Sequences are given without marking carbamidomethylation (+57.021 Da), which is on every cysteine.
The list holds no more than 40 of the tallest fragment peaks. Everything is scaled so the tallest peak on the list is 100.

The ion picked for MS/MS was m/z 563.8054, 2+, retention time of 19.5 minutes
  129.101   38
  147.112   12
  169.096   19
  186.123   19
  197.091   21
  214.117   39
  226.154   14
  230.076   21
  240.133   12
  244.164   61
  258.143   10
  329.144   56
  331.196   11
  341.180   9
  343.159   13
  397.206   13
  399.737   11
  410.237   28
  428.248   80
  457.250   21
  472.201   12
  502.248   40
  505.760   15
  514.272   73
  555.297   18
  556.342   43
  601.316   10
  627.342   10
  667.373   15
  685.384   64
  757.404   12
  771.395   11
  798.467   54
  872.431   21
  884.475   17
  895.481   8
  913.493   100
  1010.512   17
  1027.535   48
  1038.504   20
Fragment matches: 147.112 -> y1 +K | 244.164 -> y2 +P | 331.196 -> y3 +S | 428.248 -> y4 +P | 556.342 -> y5 +K | 685.384 -> y6 +E | 798.467 -> y7 +L | 399.737 -> y7++ | 913.493 -> y8 +D | 457.250 -> y8++ | 1027.535 -> y9 +N | 514.272 -> y9++ | 214.117 -> b2 +VN | 329.144 -> b3 +D | 129.101 -> y1-H2O | 226.154 -> y2-H2O | 410.237 -> y4-H2O | 667.373 -> y6-H2O | 895.481 -> y8-H2O | 1010.512 -> y9-NH3 | 505.760 -> y9-NH3++ | 197.091 -> b2-NH3 | 341.180 -> b6-H2O++ | 186.123 -> a2 | 555.297 -> prec-NH3++ | 230.076 -> int ND | 240.133 -> int EK-H2O | 258.143 -> int EK | 343.159 -> int NDL | 472.201 -> int NDLE
First choice: VNDLEKPSPK
Confidence: 0.99
Modified residues: none
Molecular formula: C49H83N13O17
Species: Flavobacterium johnsoniae
Precursor neutral mass: 1125.596 Da
Specificity: one end was not made by the enzyme
Order not fixed by the main ion series: none

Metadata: Biological source: Flavobacterium johnsoniae UW101. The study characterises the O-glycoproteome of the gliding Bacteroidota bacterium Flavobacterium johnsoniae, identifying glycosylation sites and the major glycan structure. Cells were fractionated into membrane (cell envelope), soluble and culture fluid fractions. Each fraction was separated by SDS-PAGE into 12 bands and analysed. Sample details: strain: UW101; material: soluble fraction; extract: SDS-PAGE gel bands, trypsin digest. Cleaved with trypsin. The spectra were recorded on Orbitrap Fusion Lumos.